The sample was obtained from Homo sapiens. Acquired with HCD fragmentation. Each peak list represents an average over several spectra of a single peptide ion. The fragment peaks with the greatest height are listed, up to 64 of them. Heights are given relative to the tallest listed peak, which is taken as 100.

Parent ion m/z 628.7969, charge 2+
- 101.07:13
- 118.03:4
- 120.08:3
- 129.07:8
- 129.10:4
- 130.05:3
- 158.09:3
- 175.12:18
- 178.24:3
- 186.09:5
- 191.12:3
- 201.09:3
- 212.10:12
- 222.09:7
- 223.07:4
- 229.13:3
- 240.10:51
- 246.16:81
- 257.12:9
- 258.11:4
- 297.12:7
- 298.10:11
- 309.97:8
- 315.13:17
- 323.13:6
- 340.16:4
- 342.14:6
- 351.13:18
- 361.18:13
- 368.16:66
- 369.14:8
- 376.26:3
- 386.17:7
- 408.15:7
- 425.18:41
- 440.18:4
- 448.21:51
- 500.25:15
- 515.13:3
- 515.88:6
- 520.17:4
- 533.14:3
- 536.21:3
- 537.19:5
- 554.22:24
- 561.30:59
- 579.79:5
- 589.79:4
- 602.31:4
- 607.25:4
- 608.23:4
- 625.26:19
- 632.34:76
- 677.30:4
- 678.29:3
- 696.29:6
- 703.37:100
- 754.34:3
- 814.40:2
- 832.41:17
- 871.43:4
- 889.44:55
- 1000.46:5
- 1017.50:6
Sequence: E[Glu->pyro-Glu]QQGEAALSDAR
Match confidence: 0.99
Modified residues: cyclisation to pyroglutamate on E1
Explained intensity: 89%
Order taken from the database: E1-Q2
Labelled peaks:
101.07	Q immonium
158.09	y1-NH3
175.12	y1
186.09	internal QG
201.09	internal EA
212.10	a2
222.09	b2-H2O
223.07	b2-NH3
229.13	y2-NH3
240.10	b2
246.16	y2
257.12	internal QQ
258.11	internal GEA
297.12	internal QGE-H2O
315.13	internal QGE
340.16	a3
351.13	b3-NH3
361.18	y3
368.16	b3
386.17	internal QGEA
408.15	b4-NH3
425.18	b4
448.21	y4
500.25	y10-H2O(2+)
536.21	b5-H2O
537.19	b5-NH3
554.22	b5
561.30	y5
607.25	b6-H2O
608.23	b6-NH3
625.26	b6
632.34	y6
696.29	b7
703.37	y7
814.40	y8-H2O
832.41	y8
871.43	y9-H2O
889.44	y9
1000.46	y10-NH3
1017.50	y10